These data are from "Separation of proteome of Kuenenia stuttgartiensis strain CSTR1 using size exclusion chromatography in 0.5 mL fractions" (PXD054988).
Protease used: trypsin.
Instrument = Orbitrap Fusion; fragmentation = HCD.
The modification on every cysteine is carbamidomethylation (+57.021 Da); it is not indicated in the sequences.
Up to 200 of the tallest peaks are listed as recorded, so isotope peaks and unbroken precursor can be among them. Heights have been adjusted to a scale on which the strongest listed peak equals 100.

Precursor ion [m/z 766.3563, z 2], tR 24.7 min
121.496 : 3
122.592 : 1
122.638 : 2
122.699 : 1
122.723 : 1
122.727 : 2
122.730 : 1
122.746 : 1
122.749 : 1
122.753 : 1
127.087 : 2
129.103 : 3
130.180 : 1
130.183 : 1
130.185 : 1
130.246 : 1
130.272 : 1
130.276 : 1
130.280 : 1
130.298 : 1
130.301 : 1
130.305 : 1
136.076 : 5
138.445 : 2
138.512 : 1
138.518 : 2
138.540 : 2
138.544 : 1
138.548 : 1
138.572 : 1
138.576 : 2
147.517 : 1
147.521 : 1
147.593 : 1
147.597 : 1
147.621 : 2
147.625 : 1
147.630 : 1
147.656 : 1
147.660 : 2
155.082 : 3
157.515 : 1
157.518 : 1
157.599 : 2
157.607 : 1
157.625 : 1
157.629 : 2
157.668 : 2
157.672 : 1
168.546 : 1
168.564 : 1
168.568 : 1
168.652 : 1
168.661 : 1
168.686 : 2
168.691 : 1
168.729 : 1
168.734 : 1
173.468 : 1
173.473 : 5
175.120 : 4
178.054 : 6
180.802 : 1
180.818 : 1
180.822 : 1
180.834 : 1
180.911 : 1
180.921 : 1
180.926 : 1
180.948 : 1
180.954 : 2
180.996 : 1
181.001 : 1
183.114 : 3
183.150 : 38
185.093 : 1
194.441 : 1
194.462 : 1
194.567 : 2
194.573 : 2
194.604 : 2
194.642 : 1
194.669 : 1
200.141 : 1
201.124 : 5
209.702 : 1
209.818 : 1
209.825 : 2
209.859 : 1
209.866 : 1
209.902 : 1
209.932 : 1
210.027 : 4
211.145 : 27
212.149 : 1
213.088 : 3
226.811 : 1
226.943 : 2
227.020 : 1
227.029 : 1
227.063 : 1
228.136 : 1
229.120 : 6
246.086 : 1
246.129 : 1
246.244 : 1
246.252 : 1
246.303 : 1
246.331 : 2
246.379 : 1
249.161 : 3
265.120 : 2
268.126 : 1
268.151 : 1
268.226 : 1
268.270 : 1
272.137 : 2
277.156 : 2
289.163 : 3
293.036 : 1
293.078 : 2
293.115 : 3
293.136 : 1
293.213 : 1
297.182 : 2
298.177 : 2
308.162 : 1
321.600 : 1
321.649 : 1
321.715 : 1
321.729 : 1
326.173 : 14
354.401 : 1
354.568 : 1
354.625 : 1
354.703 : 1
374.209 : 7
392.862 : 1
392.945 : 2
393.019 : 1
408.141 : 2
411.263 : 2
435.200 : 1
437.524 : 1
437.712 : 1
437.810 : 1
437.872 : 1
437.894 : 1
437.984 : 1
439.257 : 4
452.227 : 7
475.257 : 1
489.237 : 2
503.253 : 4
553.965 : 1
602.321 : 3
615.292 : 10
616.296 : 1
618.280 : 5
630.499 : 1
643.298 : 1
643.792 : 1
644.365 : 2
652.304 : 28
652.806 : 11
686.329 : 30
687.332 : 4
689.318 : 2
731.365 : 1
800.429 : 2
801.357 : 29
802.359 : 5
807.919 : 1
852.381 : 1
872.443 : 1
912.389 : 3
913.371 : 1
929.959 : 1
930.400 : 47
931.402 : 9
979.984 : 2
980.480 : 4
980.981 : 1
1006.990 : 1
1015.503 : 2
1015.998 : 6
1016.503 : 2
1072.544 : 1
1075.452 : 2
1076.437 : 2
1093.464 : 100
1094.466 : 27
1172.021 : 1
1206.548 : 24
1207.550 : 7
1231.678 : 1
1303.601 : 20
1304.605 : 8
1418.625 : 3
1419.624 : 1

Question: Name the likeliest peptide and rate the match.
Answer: IDPLYEDAYYNR 99%

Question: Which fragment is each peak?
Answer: 136.076 = imm(Y), 175.120 = y1, 183.150 = internal-PL-CO, 185.093 = internal-DP-CO, 201.124 = a2, 211.145 = internal-PL, 212.149 = internal-PL iso1, 213.088 = internal-DP, 229.120 = b2, 249.161 = internal-LY-CO, 265.120 = internal-YE-CO, 272.137 = y2-NH3, 277.156 = internal-LY, 289.163 = y2, 293.115 = internal-YE, 298.177 = a3, 308.162 = b3-H2O, 326.173 = b3, 374.209 = internal-PLY, 408.141 = internal-YED, 411.263 = a4, 435.200 = y3-NH3, 439.257 = b4, 452.227 = y3, 489.237 = internal-DPLY, 503.253 = internal-PLYE, 602.321 = b5, 615.292 = y4, 616.296 = y4 iso1, 618.280 = internal-PLYED, 643.298 = y10-H2O++, 652.304 = y10++, 652.806 = y10++ iso1, 686.329 = y5, 687.332 = y5 iso1, 689.318 = internal-PLYEDA, 731.365 = b6, 801.357 = y6, 802.359 = y6 iso1, 912.389 = y7-H2O, 913.371 = y7-NH3, 930.400 = y7, 931.402 = y7 iso1, 1075.452 = y8-H2O, 1076.437 = y8-NH3, 1093.464 = y8, 1094.466 = y8 iso1, 1206.548 = y9, 1207.550 = y9 iso1, 1303.601 = y10, 1304.605 = y10 iso1, 1418.625 = y11, 1419.624 = y11 iso1

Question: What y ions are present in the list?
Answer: y1, y2, y3, y4, y5, y6, y7, y8, y9, y10 and y11.

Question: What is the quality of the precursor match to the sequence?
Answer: Referenced to the computed m/z of 766.3568, the error is -0.7 ppm.

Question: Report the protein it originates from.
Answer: Uncharacterized protein (kustc0695, Q1PW29, Kuenenia stuttgartiensis), residues 356 to 367 (other genes whose proteins hold it: 1).

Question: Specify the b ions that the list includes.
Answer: b2, b3, b4, b5 and b6.